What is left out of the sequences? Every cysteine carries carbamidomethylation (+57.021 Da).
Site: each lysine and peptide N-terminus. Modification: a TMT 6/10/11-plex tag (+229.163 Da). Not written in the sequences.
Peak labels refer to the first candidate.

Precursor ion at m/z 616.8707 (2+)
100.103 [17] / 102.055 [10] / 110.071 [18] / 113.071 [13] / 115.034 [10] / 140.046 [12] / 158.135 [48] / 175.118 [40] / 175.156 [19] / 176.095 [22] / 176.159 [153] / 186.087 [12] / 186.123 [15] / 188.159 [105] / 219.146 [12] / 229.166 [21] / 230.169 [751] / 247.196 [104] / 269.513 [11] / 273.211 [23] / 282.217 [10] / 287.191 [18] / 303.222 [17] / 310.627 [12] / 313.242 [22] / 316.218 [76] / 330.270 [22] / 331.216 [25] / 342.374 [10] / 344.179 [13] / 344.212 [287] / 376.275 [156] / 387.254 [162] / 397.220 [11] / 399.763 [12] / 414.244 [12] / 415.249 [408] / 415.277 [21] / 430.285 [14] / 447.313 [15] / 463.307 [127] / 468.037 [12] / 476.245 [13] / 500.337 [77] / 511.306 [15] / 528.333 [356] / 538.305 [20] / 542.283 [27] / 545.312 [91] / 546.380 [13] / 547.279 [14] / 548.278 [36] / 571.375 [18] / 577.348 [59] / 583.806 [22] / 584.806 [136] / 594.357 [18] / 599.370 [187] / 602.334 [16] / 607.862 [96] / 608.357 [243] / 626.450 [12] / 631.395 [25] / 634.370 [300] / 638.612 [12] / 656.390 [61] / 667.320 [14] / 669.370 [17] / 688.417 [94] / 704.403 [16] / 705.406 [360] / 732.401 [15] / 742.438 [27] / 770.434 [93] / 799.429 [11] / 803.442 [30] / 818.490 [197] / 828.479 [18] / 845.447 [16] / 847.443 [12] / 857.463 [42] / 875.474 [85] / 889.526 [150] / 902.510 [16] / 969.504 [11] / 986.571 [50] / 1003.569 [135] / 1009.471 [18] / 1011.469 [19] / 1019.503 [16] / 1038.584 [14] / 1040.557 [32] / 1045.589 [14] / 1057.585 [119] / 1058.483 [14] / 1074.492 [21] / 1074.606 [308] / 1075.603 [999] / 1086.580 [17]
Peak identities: 230.169 [intact tag]; 316.218 [a1+]; 344.212 [b1+]; 376.275 [y1+]; 387.254 [a2+]; 415.249 [b2+]; 463.307 [y2+]; 500.337 [a3+]; 511.306 [b3-NH3+]; 528.333 [b3+]; 571.375 [a4+]; 577.348 [y3+]; 599.370 [b4+]; 607.862 [precursor-H2O++]; 608.357 [precursor-NH3++]; 634.370 [y4+]; 656.390 [b5+]; 705.406 [y5+]; 742.438 [a6+]; 770.434 [b6+]; 818.490 [y6+]; 857.463 [b7+]; 889.526 [y7+]
Shortlist:
#1 NALAGNSK - 99%
Modified residues: only the fixed ones
Chemical formula: C47[13C]8H95N13[15N]2O16
Calculated monoisotopic mass: 1231.7290 Da
Precursor error: -1.8 ppm
Matched intensity: 55%
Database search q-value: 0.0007
Source protein: Kinesin-like protein (NEMVEDRAFT_v1g94108, A7RUT6)
Position in protein: 305-312
Species: Nematostella vectensis
Residues the ladder does not order: none

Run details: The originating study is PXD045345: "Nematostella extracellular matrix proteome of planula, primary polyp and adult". Sample organism: Nematostella vectensis. Sample conditions: material: decellularized mesoglea (extracellular matrix). The protease here was trypsin. The mass spectrometer used for acquisition was Q Exactive.